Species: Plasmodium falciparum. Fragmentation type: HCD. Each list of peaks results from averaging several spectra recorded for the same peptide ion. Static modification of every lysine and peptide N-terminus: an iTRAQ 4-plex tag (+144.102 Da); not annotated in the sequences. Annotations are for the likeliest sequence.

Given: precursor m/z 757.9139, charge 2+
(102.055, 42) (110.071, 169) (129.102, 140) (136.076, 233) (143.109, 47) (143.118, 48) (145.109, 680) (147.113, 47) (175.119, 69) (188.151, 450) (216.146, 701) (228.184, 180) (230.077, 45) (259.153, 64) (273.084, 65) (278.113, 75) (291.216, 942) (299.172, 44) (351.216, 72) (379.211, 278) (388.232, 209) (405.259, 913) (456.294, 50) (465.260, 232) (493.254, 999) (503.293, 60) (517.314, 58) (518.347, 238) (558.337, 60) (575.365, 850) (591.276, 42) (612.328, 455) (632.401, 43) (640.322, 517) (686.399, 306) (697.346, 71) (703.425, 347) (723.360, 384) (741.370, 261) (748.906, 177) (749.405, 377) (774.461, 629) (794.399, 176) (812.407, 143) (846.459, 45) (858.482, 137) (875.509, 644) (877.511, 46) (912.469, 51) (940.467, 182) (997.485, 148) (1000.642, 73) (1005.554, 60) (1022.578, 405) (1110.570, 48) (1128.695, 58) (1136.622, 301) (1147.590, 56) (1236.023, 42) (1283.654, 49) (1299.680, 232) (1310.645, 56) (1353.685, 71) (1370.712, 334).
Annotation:
* 136.076 = imm. Y
* 145.109 = tag ion
* 188.151 = a1
* 216.146 = b1
* 278.113 = YN internal
* 291.216 = y1
* 299.172 = QGL internal
* 351.216 = a2
* 379.211 = b2
* 388.232 = y2-NH3
* 405.259 = y2
* 465.260 = a3
* 493.254 = b3
* 518.347 = y3
* 558.337 = y4-NH3
* 575.365 = y4
* 612.328 = a4
* 640.322 = b4
* 686.399 = y5-NH3
* 703.425 = y5
* 723.360 = b5-H2O
* 741.370 = b5
* 748.906 = p-H2O++
* 749.405 = p-NH3++
* 774.461 = y6
* 794.399 = b6-H2O
* 812.407 = b6
* 858.482 = y7-NH3
* 875.509 = y7
* 912.469 = a7
* 940.467 = b7
* 997.485 = b8
* 1005.554 = y8-NH3
* 1022.578 = y8
* 1110.570 = b9
* 1136.622 = y9
* 1299.680 = y10
Proposed peptides:
- AYNFTAQGLNK 0.99
Modifications: only the fixed ones
Residues whose order the peaks leave open: none